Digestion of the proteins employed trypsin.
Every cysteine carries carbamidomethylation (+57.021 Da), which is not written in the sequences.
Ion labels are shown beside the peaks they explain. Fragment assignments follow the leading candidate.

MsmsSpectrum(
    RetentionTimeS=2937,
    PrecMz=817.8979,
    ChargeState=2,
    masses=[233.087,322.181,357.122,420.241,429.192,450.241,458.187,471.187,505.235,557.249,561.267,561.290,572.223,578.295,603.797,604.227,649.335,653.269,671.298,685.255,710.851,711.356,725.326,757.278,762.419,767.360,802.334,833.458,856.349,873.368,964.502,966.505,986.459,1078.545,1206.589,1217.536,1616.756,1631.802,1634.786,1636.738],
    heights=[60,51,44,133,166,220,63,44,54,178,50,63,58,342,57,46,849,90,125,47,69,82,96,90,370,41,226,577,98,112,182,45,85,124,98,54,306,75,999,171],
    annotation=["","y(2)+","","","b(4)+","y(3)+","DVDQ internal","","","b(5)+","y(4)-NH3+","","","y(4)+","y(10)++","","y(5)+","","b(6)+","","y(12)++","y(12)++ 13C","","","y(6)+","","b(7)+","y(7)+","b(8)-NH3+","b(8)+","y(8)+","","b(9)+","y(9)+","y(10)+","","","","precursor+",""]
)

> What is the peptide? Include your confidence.
VDVDQNMALAQQFR (confidence 0.99)

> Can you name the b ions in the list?
b4, b5, b6, b7, b8 and b9.

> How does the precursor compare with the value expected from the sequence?
The error is -4.3 ppm relative to the theoretical m/z of 817.9014.

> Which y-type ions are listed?
y2, y3, y4, y5, y6, y7, y8, y9, y10 and y12.

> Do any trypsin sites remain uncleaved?
No, none.